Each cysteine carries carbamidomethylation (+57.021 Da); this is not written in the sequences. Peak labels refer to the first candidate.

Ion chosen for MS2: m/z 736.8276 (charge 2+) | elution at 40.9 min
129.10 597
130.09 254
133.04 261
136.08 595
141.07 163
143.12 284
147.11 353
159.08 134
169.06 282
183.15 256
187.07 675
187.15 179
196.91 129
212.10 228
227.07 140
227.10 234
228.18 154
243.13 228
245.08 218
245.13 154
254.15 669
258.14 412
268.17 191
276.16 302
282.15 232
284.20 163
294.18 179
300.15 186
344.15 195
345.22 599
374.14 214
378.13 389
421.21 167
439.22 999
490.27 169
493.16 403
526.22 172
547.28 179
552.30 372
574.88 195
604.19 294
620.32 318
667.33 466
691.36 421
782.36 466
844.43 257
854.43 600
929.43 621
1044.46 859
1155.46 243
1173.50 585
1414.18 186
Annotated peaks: 129.10 (y(1)-H2O), 130.09 (y(1)-NH3), 136.08 (Imm-Y), 147.11 (y(1)), 159.08 (a(2)), 169.06 (b(2)-H2O), 187.07 (b(2)), 227.07 (int ED-H2O), 243.13 (int IE), 245.08 (int ED), 258.14 (y(2)-H2O), 276.16 (y(2)), 282.15 (b(3)-H2O), 300.15 (b(3)), 344.15 (int DDI), 378.13 (int DFD), 421.21 (y(3)-H2O), 439.22 (y(3)), 493.16 (int DFDD), 526.22 (b(5)-H2O), 552.30 (y(4)), 667.33 (y(5)), 782.36 (y(6)), 929.43 (y(7)), 1044.46 (y(8)), 1173.50 (y(9))
Suggested sequence: EGIEDFDDIYEK
Certainty: secure, 99%
PTMs: none
Chemical formula: C65H93N13O26
Precursor mass error: +3.5 ppm
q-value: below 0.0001
Protein's organism: Saccharomyces cerevisiae
Neutral mass: 1471.641 Da
Order taken from the database: E1-G2

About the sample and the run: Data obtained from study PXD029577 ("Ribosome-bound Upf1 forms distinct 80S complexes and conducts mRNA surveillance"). This sample is of Saccharomyces cerevisiae origin. The study asks when and how the nonsense-mediated mRNA decay factors Upf1, Upf2 and Upf3 associate with ribosomes in yeast. FLAG-tagged wild-type and mutant Upf proteins were immunopurified with their bound ribosomes, and the input and immunopurified ribosome fractions were analysed by mass spectrometry. Biological triplicates of each strain were measured in technical triplicate. RNase I-digested lysates; anti-FLAG immunopurification of ribosomes; sucrose cushion pelleting; short SDS-PAGE, in-gel trypsin digestion; nanoLC C18 reversed-phase, 60 min gradient; data-dependent HCD MS/MS on Orbitrap Fusion Lumos or Q Exactive. Sample conditions: method: Orbitrap Fusion Lumos, C-terminal FLAG tag dataset. Protease: trypsin.